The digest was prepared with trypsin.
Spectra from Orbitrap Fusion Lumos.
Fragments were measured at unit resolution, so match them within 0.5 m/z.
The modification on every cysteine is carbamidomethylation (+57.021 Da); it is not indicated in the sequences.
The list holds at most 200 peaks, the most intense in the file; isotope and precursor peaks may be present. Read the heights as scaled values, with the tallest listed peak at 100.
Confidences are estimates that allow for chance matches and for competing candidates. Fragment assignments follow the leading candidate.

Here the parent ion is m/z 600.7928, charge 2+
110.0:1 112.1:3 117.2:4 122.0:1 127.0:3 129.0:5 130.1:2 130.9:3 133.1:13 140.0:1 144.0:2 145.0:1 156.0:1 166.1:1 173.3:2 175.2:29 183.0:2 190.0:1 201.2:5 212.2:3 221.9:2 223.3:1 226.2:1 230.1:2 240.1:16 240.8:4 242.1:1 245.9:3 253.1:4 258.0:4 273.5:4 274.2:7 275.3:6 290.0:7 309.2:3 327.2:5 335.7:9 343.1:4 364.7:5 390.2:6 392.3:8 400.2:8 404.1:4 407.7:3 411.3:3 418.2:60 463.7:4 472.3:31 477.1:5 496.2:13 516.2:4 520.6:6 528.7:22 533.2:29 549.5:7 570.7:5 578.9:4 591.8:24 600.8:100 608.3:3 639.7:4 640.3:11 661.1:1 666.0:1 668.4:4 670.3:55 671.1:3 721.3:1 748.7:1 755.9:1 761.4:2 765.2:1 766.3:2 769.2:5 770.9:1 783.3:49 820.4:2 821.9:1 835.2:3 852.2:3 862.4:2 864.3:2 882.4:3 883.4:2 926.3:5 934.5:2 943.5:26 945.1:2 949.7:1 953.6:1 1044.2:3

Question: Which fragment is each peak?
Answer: y1+ +R at 175.2, y2+ +D at 290.0, y4+ +DK at 533.2, y5+ +H at 670.3, y5++ at 335.7, y7+ +CL at 943.5, y7++ at 472.3, y8++ +I at 528.7, b3+ +GSI at 258.0, b6+ +CLH at 668.4, y4-NH3+ at 516.2, b2-H2O+ at 127.0, b3-H2O+ at 240.1, a3+ at 230.1, a4+ at 390.2, a6+ at 640.3, b4-H2O+ or y3-H2O+ at 400.2, y3+ or b4+ at 418.2, y6+ or b7+ at 783.3, precursor-H2O++ at 591.8, imm H at 110.0

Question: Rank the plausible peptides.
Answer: GSICLHDKDR 0.99

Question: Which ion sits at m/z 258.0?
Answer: The ion b3+ gives the peak at m/z 258.0; it corresponds to the first 3 residues (GSI), charge 1+.

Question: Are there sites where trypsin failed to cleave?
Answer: 1 left uncut: after K8.